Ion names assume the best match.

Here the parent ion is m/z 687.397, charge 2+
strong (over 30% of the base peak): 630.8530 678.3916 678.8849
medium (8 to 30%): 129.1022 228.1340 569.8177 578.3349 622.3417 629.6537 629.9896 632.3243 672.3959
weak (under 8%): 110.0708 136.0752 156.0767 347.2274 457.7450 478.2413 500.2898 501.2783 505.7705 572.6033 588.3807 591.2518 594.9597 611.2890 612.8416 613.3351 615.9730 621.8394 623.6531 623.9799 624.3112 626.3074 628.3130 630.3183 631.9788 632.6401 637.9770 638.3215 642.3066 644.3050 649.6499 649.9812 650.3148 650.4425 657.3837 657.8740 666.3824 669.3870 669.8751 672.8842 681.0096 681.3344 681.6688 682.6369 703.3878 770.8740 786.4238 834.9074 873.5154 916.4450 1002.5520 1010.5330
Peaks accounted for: {"347.2274": "y(3) +KSL", "588.3807": "y(5) +QI", "873.5154": "y(7) +RE", "1002.5520": "y(8) +E", "501.2783": "b(4)", "657.3837": "b(5) +R", "786.4238": "b(6) +E", "457.7450": "b(7)(2+) +Q", "578.3349": "b(9)(2+) +IK", "621.8394": "b(10)(2+) +S", "1010.5330": "b(8)-17", "505.7705": "b(8)-17(2+)", "569.8177": "b(9)-17(2+)", "612.8416": "b(10)-18(2+)", "613.3351": "b(10)-17(2+)", "678.3916": "prec-18(2+)", "678.8849": "prec-17(2+)", "622.3417": "b(10)(2+) iso1"}
Assignment: KSREREQIKSL
Chance of being right: 99%
Calculated mass: 1372.7787 Da
Matched intensity: 45%
Bonds covered: 8 of 10
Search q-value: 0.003
Species: Homo sapiens
Observed mass: 1372.779 Da

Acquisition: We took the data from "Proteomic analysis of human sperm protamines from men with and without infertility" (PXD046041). Source organism: Homo sapiens. Experimental condition: material: sperm; extract: acid-extracted protamines, gel bands of protamine 1 and 2. Proteins were digested with chymotrypsin. The peptides were measured on Orbitrap Fusion Lumos.